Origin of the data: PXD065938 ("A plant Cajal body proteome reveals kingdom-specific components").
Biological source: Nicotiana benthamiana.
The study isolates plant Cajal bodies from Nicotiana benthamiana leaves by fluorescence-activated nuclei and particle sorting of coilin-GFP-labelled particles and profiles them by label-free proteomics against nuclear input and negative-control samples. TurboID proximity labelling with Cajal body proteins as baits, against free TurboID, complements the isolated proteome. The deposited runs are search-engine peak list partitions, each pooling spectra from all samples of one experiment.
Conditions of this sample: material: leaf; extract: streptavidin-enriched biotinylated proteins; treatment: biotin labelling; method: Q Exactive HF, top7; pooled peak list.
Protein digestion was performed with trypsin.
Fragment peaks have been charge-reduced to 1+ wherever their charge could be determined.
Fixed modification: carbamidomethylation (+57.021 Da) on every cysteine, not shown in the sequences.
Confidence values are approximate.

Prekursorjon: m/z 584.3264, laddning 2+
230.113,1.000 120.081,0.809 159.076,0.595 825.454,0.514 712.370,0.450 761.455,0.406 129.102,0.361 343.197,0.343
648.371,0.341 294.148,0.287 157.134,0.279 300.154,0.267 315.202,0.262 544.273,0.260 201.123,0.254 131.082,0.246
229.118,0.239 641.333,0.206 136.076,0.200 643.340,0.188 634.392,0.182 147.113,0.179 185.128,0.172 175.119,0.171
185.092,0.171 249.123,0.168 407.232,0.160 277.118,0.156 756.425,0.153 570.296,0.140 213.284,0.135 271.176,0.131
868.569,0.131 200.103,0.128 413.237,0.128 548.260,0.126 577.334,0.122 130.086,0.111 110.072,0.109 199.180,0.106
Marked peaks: {"y1": 147.11, "y2": 294.15, "y3": 407.23, "y4": 570.30, "y5": 641.33, "y6": 712.37, "y7": 825.45, "b2": 159.08, "b3": 230.11, "b4": 343.20, "y1-H2O": 129.10, "y1-NH3": 130.09, "y2-NH3": 277.12, "y5-CH4SO": 577.33, "y6-CH4SO": 648.37, "y7-CH4SO": 761.46, "a2": 131.08, "a4": 315.20, "int. AI-CO": 157.13, "int. AI": 185.13, "Y immonium": 136.08}
First choice: SAAIIAAYLM(ox)K (near certain)
Mods: oxidation on M10 | Explained intensity: 63% | Backbone bonds with an ion: 9 of 10 | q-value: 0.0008 | Precursor neutral mass: 1166.638 Da